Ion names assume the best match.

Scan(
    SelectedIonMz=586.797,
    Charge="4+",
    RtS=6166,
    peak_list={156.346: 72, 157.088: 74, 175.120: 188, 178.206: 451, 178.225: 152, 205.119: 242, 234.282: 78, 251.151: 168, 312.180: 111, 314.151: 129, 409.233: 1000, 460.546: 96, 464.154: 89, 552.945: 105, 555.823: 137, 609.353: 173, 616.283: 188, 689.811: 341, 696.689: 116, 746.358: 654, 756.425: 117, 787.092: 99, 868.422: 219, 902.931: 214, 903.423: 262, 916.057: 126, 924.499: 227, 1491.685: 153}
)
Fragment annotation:
m/z 175.120: y1
m/z 312.180: y2
m/z 409.233: y3
m/z 205.119: y3^2
m/z 609.353: y5
m/z 756.425: y6
m/z 616.283: b10^2
m/z 689.811: b11^2
m/z 1491.685: b12
m/z 746.358: b12^2
m/z 868.422: b14^2
m/z 902.931: b15-H2O^2
m/z 903.423: b15-NH3^2
Rank 1: FAREPQDSYHFLPFSLPHR (prob. 0.90)
Mods: none
Formula: C110H154N30O28
Calculated monoisotopic mass: 2343.1549 Da
Share of listed intensity explained: 65%
Backbone bonds with an ion: 8 of 18
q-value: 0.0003
Protein's organism: Macaca mulatta
Neutral mass: 2343.159 Da
Termini: one end was not made by the enzyme
Order not shown by the fragments: F1-H10, S15-L16

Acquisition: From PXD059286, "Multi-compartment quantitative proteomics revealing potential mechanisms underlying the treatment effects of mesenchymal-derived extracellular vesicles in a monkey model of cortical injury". Sample source (organism): Macaca mulatta. Conditions of this sample: material: depleted plasma; health: cortical injury of primary motor cortex; time: 14 days after injury (before second infusion). The proteins had been digested by trypsin. MS2 spectra: HCD, acquired on Orbitrap Fusion Lumos.